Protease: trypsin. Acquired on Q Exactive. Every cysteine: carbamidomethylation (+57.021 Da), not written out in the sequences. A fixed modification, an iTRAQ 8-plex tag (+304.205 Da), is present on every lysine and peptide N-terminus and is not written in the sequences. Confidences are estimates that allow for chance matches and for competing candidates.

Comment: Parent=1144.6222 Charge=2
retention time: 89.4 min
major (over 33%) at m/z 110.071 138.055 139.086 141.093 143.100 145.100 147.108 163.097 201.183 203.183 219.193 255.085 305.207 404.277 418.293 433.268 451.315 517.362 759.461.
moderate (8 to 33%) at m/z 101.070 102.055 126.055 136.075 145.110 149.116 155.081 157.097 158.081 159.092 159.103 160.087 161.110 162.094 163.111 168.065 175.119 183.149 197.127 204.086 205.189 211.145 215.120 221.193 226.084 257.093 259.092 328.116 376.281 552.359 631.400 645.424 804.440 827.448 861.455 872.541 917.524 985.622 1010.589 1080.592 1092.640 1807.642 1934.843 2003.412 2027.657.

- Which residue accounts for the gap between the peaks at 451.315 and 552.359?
  Spacing 101.044 -> threonine (T), residue mass 101.048.

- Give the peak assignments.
  451.32 is y1 +K, 552.36 is y2 +T, 827.45 is y5 +GMS, 404.28 is b1 +V, 517.36 is b2 +I, 631.40 is b3 +N, 759.46 is b4 +Q, 872.54 is b5 +I, 985.62 is b6 +L, 376.28 is a1, 101.07 is imm(Q), 102.06 is imm(E), 305.21 is intact tag

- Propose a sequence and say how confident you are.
  1. VINQILTEMDGMSTK (99%)

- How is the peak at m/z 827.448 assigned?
  The identity of the m/z 827.448 peak is y5: the last 5 residues (GMSTK), charge 1+.

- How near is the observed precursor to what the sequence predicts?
  From the calculated m/z, 1144.6261, an error of -3.4 ppm follows.

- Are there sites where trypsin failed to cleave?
  None present.

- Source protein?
  Transitional endoplasmic reticulum ATPase (VCP, P55072), residues 600 to 614.